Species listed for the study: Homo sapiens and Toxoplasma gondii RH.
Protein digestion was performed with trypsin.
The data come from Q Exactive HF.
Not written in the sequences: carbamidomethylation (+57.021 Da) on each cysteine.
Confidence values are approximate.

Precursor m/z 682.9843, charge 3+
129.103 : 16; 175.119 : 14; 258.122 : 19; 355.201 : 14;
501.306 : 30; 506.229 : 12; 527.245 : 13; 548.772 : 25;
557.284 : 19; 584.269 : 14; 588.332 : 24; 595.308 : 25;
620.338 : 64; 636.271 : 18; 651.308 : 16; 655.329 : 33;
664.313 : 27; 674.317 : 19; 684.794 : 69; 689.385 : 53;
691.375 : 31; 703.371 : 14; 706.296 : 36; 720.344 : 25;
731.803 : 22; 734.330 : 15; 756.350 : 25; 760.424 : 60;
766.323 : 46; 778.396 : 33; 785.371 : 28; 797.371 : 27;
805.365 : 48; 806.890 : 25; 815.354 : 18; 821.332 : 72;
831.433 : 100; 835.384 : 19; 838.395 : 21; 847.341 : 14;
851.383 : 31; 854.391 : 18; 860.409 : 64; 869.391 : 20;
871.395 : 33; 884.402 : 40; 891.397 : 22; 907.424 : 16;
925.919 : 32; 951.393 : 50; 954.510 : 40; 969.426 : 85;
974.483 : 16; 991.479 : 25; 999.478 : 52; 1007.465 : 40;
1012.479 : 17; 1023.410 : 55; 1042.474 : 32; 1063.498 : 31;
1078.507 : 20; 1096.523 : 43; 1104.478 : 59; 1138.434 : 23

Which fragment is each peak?
| m/z | ion |
|---|---|
| 501.31 | y4 |
| 588.33 | y5 |
| 689.39 | y6 |
| 760.42 | y7 |
| 991.48 | y9 |
| 1078.51 | y10 |
| 860.41 | y17++ |
| 595.31 | b6 |
| 797.37 | b8 |
| 854.39 | b9 |
| 969.43 | b10 |
| 129.10 | y1-H2O |
| 851.38 | y17-H2O++ |
| 951.39 | b10-H2O |
| 355.20 | internal PEK |

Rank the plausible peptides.
TPEGPLSDGDSCAATSPEKK (prob. 0.99)

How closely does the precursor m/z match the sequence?
Calculated m/z 682.9810 implies an error of +4.8 ppm.

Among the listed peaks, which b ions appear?
b6, b8, b9 and b10.

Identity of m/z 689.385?
The peak at m/z 689.385 belongs to y6, i.e. the last 6 residues (TSPEKK), charge 1+.

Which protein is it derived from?
Thioesterase domain-containing protein (TGRH88_026310, A0A7J6K8S5, Toxoplasma gondii), residues 149 to 168.